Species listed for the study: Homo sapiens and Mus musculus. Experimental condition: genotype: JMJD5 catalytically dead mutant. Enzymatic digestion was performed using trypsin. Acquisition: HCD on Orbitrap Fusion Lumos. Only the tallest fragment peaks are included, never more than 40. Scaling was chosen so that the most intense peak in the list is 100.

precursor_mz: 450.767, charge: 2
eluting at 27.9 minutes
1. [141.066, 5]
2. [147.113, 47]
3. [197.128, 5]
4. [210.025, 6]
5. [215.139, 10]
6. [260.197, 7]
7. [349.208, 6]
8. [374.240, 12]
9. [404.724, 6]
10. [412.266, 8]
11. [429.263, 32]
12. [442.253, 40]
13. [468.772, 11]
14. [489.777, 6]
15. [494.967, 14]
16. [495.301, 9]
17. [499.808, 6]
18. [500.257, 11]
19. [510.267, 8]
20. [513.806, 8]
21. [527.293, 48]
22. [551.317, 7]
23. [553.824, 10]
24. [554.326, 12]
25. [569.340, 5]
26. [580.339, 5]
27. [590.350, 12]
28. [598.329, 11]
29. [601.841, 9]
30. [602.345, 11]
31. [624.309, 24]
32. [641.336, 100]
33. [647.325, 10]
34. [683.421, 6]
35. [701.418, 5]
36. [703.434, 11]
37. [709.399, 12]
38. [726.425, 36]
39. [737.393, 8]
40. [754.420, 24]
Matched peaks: y1 at 147.113, y2 at 260.197, y3 at 374.240, y5 at 602.345, y6 at 701.418, b3 at 412.266, b4 at 527.293, b5 at 641.336, b6 at 754.420, b4-NH3 at 510.267, b5-NH3 at 624.309, b6-NH3 at 737.393, a6 at 726.425, prec-NH3(2+) at 442.253
Candidates:
1. [Carbamyl]-RVLDNIK [90%]
Calculated monoisotopic mass: 899.5189 Da; Bond coverage: 6 of 6; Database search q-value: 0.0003; Precursor neutral mass: 899.519 Da; Residues whose order the peaks leave open: none